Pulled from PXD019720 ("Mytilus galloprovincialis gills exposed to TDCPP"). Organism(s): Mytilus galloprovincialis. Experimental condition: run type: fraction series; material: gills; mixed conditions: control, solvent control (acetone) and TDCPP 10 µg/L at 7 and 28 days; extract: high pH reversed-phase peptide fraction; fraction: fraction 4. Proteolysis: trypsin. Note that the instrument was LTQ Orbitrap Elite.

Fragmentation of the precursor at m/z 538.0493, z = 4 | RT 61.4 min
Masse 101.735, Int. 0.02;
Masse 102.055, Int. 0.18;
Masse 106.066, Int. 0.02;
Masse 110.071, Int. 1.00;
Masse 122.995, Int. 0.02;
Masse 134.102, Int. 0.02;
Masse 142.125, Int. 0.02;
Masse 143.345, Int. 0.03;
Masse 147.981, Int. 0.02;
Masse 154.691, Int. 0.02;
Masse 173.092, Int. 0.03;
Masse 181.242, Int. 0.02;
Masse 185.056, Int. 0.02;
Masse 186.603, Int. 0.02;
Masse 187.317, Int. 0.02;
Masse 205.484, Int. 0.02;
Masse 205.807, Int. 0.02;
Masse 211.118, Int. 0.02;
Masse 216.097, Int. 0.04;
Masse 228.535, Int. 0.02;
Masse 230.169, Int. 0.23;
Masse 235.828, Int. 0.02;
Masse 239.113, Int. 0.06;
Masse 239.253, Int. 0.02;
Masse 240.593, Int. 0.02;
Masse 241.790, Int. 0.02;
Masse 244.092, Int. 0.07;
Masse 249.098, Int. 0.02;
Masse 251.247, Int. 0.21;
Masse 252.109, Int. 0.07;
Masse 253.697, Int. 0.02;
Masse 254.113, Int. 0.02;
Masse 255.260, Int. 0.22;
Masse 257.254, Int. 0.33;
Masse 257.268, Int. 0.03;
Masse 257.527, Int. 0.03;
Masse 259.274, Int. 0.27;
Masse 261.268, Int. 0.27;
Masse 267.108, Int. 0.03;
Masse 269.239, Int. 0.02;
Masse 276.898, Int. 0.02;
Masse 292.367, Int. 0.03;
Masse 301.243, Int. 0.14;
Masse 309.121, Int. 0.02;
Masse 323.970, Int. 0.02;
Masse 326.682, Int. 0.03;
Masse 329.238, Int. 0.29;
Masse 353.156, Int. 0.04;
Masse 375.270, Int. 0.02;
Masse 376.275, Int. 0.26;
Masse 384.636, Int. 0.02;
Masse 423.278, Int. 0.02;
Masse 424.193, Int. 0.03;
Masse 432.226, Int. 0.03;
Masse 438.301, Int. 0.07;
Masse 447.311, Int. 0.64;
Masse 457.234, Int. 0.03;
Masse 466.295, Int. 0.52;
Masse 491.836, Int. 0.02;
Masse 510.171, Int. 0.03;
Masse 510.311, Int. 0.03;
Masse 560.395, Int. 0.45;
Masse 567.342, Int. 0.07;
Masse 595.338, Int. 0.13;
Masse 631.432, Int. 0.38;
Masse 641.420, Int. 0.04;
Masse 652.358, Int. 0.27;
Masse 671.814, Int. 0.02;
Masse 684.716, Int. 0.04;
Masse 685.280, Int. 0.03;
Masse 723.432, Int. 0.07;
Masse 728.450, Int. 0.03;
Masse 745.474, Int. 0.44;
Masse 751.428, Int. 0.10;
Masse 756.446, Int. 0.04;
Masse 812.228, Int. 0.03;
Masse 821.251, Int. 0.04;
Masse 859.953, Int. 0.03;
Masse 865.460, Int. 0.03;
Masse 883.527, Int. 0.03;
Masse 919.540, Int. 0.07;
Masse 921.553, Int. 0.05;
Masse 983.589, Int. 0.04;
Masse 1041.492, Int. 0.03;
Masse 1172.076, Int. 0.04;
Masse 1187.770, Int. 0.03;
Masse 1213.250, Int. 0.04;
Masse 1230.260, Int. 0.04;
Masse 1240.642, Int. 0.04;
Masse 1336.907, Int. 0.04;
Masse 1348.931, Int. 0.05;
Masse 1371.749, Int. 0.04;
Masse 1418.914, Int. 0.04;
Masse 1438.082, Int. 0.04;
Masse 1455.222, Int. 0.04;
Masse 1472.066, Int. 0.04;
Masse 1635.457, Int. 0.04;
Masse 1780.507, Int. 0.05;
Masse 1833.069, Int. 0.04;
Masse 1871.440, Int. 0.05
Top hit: [TMT6plex]-VHEGVNETATHNALAK[TMT6plex] (firm, 99%)
Molecular formula: C87[13C]8H155N25[15N]2O29
Calculated mass: 2148.1693 Da
Cleavages seen: 11 of 15
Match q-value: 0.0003
Source protein: Clathrin heavy chain (MGAL_10B026917, A0A8B6GYC9)
Position in protein: 872-887
Species: Mytilus galloprovincialis
Order taken from the database: N6-A9, T10-H11
Ion assignments:
imm(H)	110.071
y2+	447.311
b2+	466.295
y3+	560.395
y5+	745.474
y4+	631.432
b1+	329.238
b4+	652.358
y1+	376.275
intact tag	230.169
imm(E)	102.055
a1+	301.243
b3+	595.338
b5+	751.428
a3+	567.342
int(HN)	252.109
int(NE)	244.092
a5+	723.432
a2+	438.301
int(TH)	239.113
y7+	983.589
int(THN)	353.156
int(NE-CO)	216.097
int(HE)	267.108
b4++	326.682
int(ATHN)	424.193
y5-NH3+	728.450
int(TA)	173.092
int(TH-CO)	211.118
int(HE-H2O)	249.098